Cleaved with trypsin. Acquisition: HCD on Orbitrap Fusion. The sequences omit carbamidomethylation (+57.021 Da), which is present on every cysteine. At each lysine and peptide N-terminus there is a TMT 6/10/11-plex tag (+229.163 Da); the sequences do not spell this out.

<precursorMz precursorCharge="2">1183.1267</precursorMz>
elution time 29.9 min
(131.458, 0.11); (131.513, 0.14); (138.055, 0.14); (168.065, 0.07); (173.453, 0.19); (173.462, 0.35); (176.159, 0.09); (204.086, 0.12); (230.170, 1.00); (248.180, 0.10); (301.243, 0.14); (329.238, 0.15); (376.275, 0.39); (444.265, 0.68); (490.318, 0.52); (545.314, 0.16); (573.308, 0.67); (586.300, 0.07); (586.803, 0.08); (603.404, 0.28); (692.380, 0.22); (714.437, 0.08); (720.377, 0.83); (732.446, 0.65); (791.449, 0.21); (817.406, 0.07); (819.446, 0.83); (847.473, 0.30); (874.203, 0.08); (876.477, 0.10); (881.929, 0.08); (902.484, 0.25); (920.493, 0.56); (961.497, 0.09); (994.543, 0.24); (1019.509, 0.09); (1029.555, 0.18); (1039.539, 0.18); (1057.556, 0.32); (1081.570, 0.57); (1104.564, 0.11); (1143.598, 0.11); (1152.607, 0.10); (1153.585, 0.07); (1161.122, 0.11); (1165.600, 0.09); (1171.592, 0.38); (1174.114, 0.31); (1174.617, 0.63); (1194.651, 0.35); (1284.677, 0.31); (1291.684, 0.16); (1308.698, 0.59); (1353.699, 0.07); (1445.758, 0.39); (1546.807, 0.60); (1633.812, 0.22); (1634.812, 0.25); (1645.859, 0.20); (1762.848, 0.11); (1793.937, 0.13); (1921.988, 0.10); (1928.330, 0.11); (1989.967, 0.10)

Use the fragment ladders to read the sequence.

The precursor ion (m/z 1183.1267, charge 2+) has a neutral mass of 2364.239 Da.

y ladder as read from the C-terminus, with water plus a proton (19.018) as the base:
y1 376.275: +357.257 = K(+229.16)
y2 490.318: +114.043 = N
y3 603.404: +113.086 = L/I
y4 732.446: +129.042 = E
y5 847.473: +115.027 = D
y6 994.543: +147.070 = F
y7 1081.570: +87.027 = S
y8 1194.651: +113.081 = L/I
y9 1308.698: +114.047 = N
y10 1445.758: +137.060 = H
y11 1546.807: +101.049 = T
y12 1645.859: +99.052 = V
y14 1921.988: +276.129 = a gap that fits E + F, or L/I + Y (order open)
Whole peptide (MH+) minus the last y ion: 443.26 = a gap that fits D + V, after taking off the terminal +229.16 (order open)

b series | from N-terminus | start H+ (1.007):
b1 329.238: +328.231 = V with the terminal +229.16
b2 444.265: +115.027 = D
b3 573.308: +129.043 = E
b4 720.377: +147.069 = F
b5 819.446: +99.069 = V
b6 920.493: +101.047 = T
b7 1057.556: +137.063 = H
b8 1171.592: +114.036 = N
b9 1284.677: +113.085 = L/I
b ion 1633.812: +349.135 = a gap that fits W + Y (order open)
b ion 1762.848: +129.036 = E
b ion 1989.967: +227.119 = a gap that fits A + R, or L/I + N, or Q + V (order open)
How far from the last b ion to MH+ minus water? 357.27 = K(+229.16)

The match is VDEFVTHNLSFDEINK (calculated mass 2364.237 Da). The masses do not tell L from I, so that choice is not read from the ladders.

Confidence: 0.99
Identified fragments: [(376.275, "y1"), (490.318, "y2"), (603.404, "y3"), (732.446, "y4"), (847.473, "y5"), (994.543, "y6"), (1081.570, "y7"), (1194.651, "y8"), (1308.698, "y9"), (1445.758, "y10"), (1546.807, "y11"), (1645.859, "y12"), (1921.988, "y14"), (961.497, "y14++"), (329.238, "b1"), (444.265, "b2"), (573.308, "b3"), (720.377, "b4"), (819.446, "b5"), (920.493, "b6"), (1057.556, "b7"), (1171.592, "b8"), (586.300, "b8++"), (1284.677, "b9"), (1633.812, "b12"), (817.406, "b12++"), (1762.848, "b13"), (881.929, "b13++"), (1989.967, "b15"), (714.437, "y4-H2O"), (1291.684, "y9-NH3"), (902.484, "b6-H2O"), (1039.539, "b7-H2O"), (1153.585, "b8-H2O"), (1353.699, "b10-H2O"), (301.243, "a1"), (545.314, "a3"), (692.380, "a4"), (791.449, "a5"), (1029.555, "a7"), (1143.598, "a8"), (1174.114, "precursor-H2O++"), (1174.617, "precursor-NH3++"), (230.170, "intact tag"), (586.803, "b8++ isotope"), (1634.812, "b12 isotope")]